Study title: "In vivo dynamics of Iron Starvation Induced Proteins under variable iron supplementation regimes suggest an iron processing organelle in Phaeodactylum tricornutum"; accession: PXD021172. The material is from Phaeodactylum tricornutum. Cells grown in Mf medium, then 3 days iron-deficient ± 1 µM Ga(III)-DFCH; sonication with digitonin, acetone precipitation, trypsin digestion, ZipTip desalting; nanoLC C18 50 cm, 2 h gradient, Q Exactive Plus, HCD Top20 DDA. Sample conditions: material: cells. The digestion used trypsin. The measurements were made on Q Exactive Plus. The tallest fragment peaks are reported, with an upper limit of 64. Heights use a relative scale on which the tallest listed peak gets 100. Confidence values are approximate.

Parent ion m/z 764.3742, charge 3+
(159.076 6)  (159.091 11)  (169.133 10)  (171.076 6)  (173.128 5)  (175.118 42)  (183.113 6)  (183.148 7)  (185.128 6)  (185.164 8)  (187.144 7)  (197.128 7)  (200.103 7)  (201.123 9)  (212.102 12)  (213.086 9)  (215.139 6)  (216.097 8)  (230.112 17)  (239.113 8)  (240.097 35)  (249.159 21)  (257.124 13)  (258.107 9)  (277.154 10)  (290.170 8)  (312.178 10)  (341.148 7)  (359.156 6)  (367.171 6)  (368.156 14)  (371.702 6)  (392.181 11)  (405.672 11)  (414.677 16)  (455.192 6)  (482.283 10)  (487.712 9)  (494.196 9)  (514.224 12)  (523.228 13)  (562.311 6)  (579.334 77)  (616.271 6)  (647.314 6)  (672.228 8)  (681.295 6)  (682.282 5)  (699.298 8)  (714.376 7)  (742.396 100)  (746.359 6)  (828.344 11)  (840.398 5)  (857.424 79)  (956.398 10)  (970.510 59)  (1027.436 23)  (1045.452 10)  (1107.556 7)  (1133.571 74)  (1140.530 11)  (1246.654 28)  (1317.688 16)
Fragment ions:
* 175.12 = y1
* 185.13 = AL internal
* 200.10 = QA internal
* 216.10 = QS internal
* 230.11 = EQ-CO internal
* 239.11 = b2-H2O
* 240.10 = b2-NH3
* 249.16 = LY-CO internal
* 257.12 = b2
* 258.11 = EQ internal
* 277.15 = LY internal
* 290.17 = y5^2+
* 312.18 = y2
* 341.15 = TEQ-H2O internal
* 359.16 = TEQ internal
* 367.17 = b3-H2O
* 368.16 = b3-NH3
* 371.70 = y6^2+
* 392.18 = YID internal
* 455.19 = b4-NH3
* 482.28 = y4
* 562.31 = y5-NH3
* 579.33 = y5
* 616.27 = b6
* 699.30 = b7-H2O
* 714.38 = y12-H2O^2+
* 742.40 = y6
* 828.34 = b8-H2O
* 840.40 = y7-NH3
* 857.42 = y7
* 956.40 = b9-H2O
* 970.51 = y8
* 1027.44 = b10-H2O
* 1045.45 = b10
* 1133.57 = y9
* 1140.53 = b11-H2O
* 1246.65 = y10
* 1317.69 = y11
First choice: QQQSGSTEQALYIDYPGLHR
P(correct): 99%
Mods: none
Elemental formula: C99H151N29O34
Cleavages seen: 12 of 19
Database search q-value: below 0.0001
Protein: Pyruvate kinase (PTTT1_LOCUS31944, A0A8J9SCH0)
Location: 58-77
Taxon: Phaeodactylum tricornutum
Order not fixed by the main ion series: Q3-S6, T7-Q9, G17-L18